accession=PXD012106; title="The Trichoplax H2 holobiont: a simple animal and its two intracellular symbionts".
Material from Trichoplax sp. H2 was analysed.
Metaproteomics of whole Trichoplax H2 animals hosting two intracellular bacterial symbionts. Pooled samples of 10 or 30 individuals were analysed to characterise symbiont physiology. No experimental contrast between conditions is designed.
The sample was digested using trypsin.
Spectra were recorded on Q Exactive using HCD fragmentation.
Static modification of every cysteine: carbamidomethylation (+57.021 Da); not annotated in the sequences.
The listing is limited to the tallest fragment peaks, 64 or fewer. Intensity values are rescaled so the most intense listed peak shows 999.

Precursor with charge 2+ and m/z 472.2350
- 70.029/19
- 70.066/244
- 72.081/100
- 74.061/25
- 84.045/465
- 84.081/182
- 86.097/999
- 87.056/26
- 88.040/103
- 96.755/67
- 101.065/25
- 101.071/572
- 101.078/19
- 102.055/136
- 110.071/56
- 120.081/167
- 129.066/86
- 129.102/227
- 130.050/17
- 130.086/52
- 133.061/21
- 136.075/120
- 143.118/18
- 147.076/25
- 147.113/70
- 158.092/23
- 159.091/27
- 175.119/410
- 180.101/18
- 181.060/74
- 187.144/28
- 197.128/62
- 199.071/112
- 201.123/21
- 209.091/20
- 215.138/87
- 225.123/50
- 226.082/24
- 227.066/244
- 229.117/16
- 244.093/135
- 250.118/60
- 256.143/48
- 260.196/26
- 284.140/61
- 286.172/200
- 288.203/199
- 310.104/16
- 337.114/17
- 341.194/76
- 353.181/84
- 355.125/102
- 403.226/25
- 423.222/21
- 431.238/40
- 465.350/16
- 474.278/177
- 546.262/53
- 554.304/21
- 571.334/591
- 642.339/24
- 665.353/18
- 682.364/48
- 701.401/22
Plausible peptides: {"EDQPWLR": 0.95}
Modifications: none | Elemental formula: C42H62N12O13 | Calculated mass: 942.4559 Da | Mass error: -0.5 ppm | Share of listed intensity explained: 67% | From protein: glutamate carboxypeptidase II (TRIADDRAFT_64334, B3SAI0) | Location: 579-585 | Precursor neutral mass: 942.455 Da | Order taken from the database: E1-Q3
Peak labels:
70.066 → imm(P)
84.045 → imm(E-H2O)
86.097 → imm(L/I)
88.040 → imm(D)
101.071 → imm(Q)
102.055 → a1
158.092 → y1-NH3
159.091 → imm(W)
175.119 → y1
227.066 → b2-H2O
244.093 → int DQ
256.143 → int PW-CO
284.140 → int PW
286.172 → y4^2
288.203 → y2
355.125 → b3-H2O
474.278 → y3
554.304 → y4-NH3
571.334 → y4
682.364 → y5-NH3